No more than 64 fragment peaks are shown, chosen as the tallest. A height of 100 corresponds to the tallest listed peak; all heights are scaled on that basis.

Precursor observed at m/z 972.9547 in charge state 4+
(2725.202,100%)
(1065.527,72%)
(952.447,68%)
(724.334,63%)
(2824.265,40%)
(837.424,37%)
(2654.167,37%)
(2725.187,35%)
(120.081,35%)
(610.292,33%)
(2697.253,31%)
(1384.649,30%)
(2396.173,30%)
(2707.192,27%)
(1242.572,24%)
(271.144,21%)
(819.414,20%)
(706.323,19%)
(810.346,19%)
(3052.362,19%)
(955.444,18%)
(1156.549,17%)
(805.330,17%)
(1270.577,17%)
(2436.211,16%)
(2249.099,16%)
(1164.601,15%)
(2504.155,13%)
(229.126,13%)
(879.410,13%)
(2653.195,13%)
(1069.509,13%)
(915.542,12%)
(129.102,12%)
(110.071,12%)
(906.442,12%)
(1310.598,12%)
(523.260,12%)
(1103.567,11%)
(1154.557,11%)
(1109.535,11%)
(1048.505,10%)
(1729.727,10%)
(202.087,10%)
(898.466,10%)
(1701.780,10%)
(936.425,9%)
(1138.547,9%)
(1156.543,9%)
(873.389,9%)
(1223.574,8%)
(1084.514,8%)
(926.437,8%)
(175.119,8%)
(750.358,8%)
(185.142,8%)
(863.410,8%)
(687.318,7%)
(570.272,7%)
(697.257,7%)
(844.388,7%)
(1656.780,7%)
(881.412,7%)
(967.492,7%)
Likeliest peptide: GPSQAQHISYSLDGGYTFQHYSDNAVLDINSSNFR
Probability: 99%
Alternatives: none in contention
Modifications: none
Chemical formula: C170H246N48O58
Calculated mass: 3887.7776 Da
Error: +3.1 ppm
Share of listed intensity explained: 56%
Cleavages seen: 19 of 34
Stretches of unproven order: G1-H7, G14-F18, H20-D23, S32-F34
Peaks accounted for:
Imm-H 110.07
Imm-F 120.08
y1 175.12
y4 523.26
y5 610.29
b7 706.32
y6 724.33
b8 819.41
y7 837.42
b17-NH3(2+) 873.39
b9 906.44
y16(2+) 926.44
y8 952.45
b18(2+) 955.44
y9-NH3 1048.51
y9 1065.53
b10 1069.51
b11-H2O 1138.55
b11 1156.54
y10 1164.60
b23(2+) 1270.58
y23(2+) 1310.60
b13 1384.65
b24 2654.17
b25-H2O 2707.19
b25 2725.19
b26 2824.27
b28 3052.36

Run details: Protease used: trypsin.